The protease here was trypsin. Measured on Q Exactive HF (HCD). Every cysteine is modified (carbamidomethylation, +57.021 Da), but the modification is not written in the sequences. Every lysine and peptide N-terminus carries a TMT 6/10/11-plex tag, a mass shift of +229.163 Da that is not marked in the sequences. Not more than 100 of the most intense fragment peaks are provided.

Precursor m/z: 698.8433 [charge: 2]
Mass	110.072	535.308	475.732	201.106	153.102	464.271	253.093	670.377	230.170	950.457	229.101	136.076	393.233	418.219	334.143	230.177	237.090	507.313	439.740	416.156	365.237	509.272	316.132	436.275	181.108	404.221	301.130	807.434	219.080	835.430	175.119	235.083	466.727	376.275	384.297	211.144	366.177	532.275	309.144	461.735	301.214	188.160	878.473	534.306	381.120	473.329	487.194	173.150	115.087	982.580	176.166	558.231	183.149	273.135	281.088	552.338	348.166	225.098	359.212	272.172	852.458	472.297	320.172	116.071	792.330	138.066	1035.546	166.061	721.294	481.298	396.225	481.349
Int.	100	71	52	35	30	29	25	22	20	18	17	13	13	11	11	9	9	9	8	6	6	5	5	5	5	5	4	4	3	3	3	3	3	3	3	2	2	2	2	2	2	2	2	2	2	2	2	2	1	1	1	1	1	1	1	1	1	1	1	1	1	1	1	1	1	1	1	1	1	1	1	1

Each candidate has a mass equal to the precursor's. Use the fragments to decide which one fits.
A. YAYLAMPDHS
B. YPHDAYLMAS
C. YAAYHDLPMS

Candidate C.

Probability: 99%
Matched peaks: [(110.072, "immonium H"), (136.076, "immonium Y"), (183.149, "internal LP-28"), (201.106, "internal PM-28"), (211.144, "internal LP"), (219.080, "y2-18"), (225.098, "internal HD-28"), (229.101, "internal PM"), (230.170, "whole tag"), (237.090, "y2"), (253.093, "internal HD"), (273.135, "internal YH-28"), (301.130, "internal YH"), (316.132, "y3-18"), (334.143, "y3"), (365.237, "a1"), (366.177, "internal HDL"), (393.233, "b1"), (416.156, "internal YHD"), (418.219, "b5^2"), (436.275, "a2"), (464.271, "b2"), (466.727, "b6-18^2"), (475.732, "b6^2"), (487.194, "internal AYHD"), (507.313, "a3"), (532.275, "b7^2"), (535.308, "b3"), (807.434, "a5"), (835.430, "b5"), (950.457, "b6")]